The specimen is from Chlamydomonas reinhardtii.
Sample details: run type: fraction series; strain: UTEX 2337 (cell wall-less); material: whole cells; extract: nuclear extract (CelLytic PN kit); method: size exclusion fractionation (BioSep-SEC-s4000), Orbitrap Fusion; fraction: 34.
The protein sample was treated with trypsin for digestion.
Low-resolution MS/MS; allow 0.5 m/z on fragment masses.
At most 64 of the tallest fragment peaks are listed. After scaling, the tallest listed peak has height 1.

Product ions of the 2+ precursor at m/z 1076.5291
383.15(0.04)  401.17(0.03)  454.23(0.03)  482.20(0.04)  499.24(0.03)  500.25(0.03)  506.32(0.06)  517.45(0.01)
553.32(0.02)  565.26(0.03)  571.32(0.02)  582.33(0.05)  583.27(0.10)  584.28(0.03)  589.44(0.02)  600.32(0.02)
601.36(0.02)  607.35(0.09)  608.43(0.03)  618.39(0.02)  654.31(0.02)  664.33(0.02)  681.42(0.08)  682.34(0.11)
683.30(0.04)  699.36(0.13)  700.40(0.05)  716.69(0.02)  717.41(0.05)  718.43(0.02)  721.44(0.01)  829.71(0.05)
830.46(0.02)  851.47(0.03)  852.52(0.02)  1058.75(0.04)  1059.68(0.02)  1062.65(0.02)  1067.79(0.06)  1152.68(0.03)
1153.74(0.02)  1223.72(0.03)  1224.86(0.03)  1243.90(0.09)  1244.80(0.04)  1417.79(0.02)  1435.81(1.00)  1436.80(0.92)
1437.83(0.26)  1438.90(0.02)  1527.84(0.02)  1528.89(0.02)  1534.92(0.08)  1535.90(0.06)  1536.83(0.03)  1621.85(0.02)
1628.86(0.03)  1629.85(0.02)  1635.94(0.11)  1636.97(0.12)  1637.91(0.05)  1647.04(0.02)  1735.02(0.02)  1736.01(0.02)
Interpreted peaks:
mz,ion
506.32,y4+
607.35,y5+
851.47,y7+
1152.68,y10+
1223.72,y11+
1435.81,y13+
1534.92,y14+
1635.94,y15+
1735.02,y16+
618.39,b6+
717.41,b7+
1417.79,y13-H2O+
401.17,b4-NH3+
499.24,b5-H2O+
500.25,b5-NH3+
600.32,b6-H2O+
601.36,b6-NH3+
699.36,b7-H2O+
1527.84,b15-H2O+
1628.86,b16-H2O+
1067.79,prec-H2O++
608.43,y5+ iso1
852.52,y7+ iso1
1153.74,y10+ iso1
1224.86,y11+ iso1
1436.80,y13+ iso1
1535.90,y14+ iso1
1636.97,y15+ iso1
1736.01,y16+ iso1
Proposed peptides: {"QMGTVTVPDASTLMITPFDK": "fairly confident"}
PTMs: none | Monoisotopic mass: 2151.0592 Da | Precursor mass error: -7.2 ppm | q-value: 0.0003 | Protein match: Ribosome-recycling factor, chloroplastic (CHLRE_03g156050v5, A0A2K3DW10) | Location: 141-160 | Order not shown by the fragments: Q1-T4, P8-D9, S11-L13, M14-I15, P17-K20